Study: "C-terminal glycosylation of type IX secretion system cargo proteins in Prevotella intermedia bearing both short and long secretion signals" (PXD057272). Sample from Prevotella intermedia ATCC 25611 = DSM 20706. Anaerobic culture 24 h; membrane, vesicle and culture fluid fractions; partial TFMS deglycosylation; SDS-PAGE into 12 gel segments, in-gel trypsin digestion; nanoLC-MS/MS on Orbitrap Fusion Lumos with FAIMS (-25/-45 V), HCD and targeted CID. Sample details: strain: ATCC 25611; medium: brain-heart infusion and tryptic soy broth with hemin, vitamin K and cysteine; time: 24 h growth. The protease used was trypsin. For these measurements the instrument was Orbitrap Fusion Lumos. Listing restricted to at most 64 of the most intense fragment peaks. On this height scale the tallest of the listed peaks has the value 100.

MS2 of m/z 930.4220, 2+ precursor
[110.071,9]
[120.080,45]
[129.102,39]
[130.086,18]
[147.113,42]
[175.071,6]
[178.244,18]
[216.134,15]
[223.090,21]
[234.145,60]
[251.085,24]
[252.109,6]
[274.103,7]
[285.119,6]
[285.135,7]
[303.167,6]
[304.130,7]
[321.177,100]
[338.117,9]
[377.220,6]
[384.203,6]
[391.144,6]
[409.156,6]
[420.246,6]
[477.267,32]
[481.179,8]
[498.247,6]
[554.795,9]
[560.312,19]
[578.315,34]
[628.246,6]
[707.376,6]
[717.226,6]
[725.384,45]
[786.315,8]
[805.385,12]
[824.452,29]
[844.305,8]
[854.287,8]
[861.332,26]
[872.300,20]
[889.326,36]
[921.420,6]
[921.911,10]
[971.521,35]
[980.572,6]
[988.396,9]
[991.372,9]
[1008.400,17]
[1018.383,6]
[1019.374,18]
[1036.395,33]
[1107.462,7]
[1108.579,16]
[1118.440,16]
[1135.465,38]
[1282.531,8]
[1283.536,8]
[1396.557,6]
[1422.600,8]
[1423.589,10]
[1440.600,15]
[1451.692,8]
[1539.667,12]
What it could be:
1. FCSADNNHFVFTGVSSK, 99%
PTMs: none
Precursor error: -0.7 ppm
Explained intensity: 88%
Precursor neutral mass: 1858.829 Da
Order not shown by the fragments: F1-C2, D5-N7
Fragment annotation: H immonium (110.07), F immonium (120.08), y(1)-18 (129.10), y(1)-17 (130.09), y(1) (147.11), int(SS) (175.07), y(2)-18 (216.13), a(2) (223.09), y(2) (234.15), b(2) (251.09), int(NH) (252.11), int(SAD) (274.10), int(HF) (285.14), y(3)-18 (303.17), y(3) (321.18), b(3) (338.12), int(HFV) (384.20), b(4)-18 (391.14), b(4) (409.16), y(4) (420.25), y(5) (477.27), int(DNNH) (481.18), int(NHFV) (498.25), y(10)^2 (554.80), y(6) (578.32), y(7)-18 (707.38), y(7) (725.38), y(15)^2 (805.39), y(8) (824.45), a(8) (861.33), b(8)-17 (872.30), b(8) (889.33), prec-18^2 (921.42), prec-17^2 (921.91), y(9) (971.52), a(9) (1008.40), b(9)-18 (1018.38), b(9)-17 (1019.37), b(9) (1036.40), a(10) (1107.46), y(10) (1108.58), b(10)-17 (1118.44), b(10) (1135.47), b(11) (1282.53), b(11) iso1 (1283.54), b(13)-18 (1422.60), b(13) (1440.60), y(13) (1451.69), b(14) (1539.67)